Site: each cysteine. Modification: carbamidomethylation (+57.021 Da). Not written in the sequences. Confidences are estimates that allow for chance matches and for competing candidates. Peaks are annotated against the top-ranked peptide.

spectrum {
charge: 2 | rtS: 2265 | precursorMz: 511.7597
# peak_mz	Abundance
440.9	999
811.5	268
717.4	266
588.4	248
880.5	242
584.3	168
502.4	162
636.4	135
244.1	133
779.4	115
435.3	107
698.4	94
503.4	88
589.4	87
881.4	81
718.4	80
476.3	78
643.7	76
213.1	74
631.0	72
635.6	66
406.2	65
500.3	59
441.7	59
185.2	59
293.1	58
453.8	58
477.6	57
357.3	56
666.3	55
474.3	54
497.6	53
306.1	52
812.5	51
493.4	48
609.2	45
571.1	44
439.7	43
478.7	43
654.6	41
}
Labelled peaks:
244.1 y2
306.1 b3
357.3 y3
435.3 b4
440.9 y7++
476.3 y8++
500.3 y4-NH3
588.4 y5
589.4 y5 iso1
666.3 b6
717.4 y6
718.4 y6 iso1
779.4 b7
880.5 y7
881.4 y7 iso1
Proposed sequence: AAYEACLPK
Confidence in the match: 0.99
Mods: only the fixed ones
Monoisotopic mass: 1021.4903 Da
Error: +14.2 ppm
Explained intensity: 57%
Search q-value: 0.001

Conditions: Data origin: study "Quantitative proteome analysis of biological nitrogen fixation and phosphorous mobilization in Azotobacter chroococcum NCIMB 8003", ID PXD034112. Experimental condition: organism: Azotobacter chroococcum; strain: NCIMB 8003; material: cells. enzyme=trypsin. Instrument: Orbitrap Fusion; fragmentation: CID. Low-resolution MS/MS; allow 0.5 m/z on fragment masses.